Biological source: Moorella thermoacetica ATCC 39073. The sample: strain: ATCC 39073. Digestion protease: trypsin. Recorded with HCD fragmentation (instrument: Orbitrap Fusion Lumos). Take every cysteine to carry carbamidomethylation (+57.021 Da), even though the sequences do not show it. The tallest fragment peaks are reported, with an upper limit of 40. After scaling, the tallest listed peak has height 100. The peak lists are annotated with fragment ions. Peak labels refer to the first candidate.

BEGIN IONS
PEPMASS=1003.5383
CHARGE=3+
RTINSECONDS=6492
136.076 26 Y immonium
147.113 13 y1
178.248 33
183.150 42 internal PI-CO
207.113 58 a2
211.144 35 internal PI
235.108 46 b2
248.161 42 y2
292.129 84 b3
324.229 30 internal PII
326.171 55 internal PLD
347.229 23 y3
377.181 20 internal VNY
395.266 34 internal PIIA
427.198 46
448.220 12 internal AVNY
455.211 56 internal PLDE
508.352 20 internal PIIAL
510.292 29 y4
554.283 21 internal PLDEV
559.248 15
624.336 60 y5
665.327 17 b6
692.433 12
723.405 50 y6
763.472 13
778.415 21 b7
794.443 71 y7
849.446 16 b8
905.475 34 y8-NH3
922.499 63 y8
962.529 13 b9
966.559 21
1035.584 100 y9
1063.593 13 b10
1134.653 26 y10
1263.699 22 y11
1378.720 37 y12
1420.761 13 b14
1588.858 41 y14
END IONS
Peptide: SFGYPIIALTTAANPLDEVLQAVNYVTK, 0.99
Chemical formula: C139H218N32O42 | Monoisotopic mass: 3007.5906 Da | Precursor mass error: +0.8 ppm | Matched intensity: 90% | Bond coverage: 20 of 27 | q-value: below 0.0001 | Species: Moorella thermoacetica | Order not shown by the fragments: S1-F2, Y4-I6, T11-N14, P15-L16